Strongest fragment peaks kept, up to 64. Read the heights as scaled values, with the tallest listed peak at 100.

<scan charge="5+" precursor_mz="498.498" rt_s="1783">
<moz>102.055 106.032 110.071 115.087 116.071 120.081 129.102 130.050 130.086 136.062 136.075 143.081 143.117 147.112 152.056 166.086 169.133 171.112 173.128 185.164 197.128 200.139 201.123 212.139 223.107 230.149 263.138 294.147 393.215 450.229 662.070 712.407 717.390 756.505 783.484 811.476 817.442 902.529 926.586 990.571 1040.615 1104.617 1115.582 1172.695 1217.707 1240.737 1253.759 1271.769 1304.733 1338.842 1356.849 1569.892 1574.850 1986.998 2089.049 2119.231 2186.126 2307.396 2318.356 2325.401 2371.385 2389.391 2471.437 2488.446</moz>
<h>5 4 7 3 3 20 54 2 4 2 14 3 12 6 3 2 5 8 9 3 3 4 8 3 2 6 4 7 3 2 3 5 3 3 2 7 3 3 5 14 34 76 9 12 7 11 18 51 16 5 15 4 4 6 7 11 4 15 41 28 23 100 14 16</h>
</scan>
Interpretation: VAAKKTKKSLESINSRLQLVM(ox)K, probability 0.99
Mods: oxidation on M21; Explained intensity: 75%; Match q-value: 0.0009; Neutral mass: 2487.454 Da; Order not fixed by the main ion series: A3-K4, K5-K8, S9-L10, S15-L19
Fragment assignments: 2389.39 -> y21, 1104.62 -> y9, 129.10 -> y1-H2O, 1271.77 -> b12, 2318.36 -> y20, 1040.62 -> y9-CH4SO, 2325.40 -> y21-CH4SO, 2371.39 -> y21-H2O, 1253.76 -> b12-H2O, 2488.45 -> precursor, 1304.73 -> y11, 990.57 -> y8, 143.12 -> a2, 2119.23 -> y18, 1240.74 -> y11-CH4SO, 173.13 -> internal-SL-CO, 171.11 -> b2, 201.12 -> internal-SL, 1217.71 -> y10, 294.15 -> y2, 230.15 -> y2-CH4SO, 147.11 -> y1, 102.06 -> imm. E, 200.14 -> internal-AK, 1569.89 -> y14-CH4SO, 130.09 -> y1-NH3, 115.09 -> internal-AA-CO, 717.39 -> y12²⁺, 393.22 -> y3, 143.08 -> internal-AA, 817.44 -> y14²⁺

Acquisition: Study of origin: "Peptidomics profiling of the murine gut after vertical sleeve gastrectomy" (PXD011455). The sample is from Mus musculus. Tissue homogenised in 6M guanidine HCl, proteins precipitated with 80% acetonitrile, HLB micro-elution SPE, reduction and alkylation; nano and normal flow LC-MS/MS on Ultimate 3000 with Q Exactive Plus, data-dependent acquisition, intact peptide search. Sample conditions: extract: 80% acetonitrile supernatant, HLB solid phase extraction, reduced and alkylated peptides. There was no protease digestion in this experiment.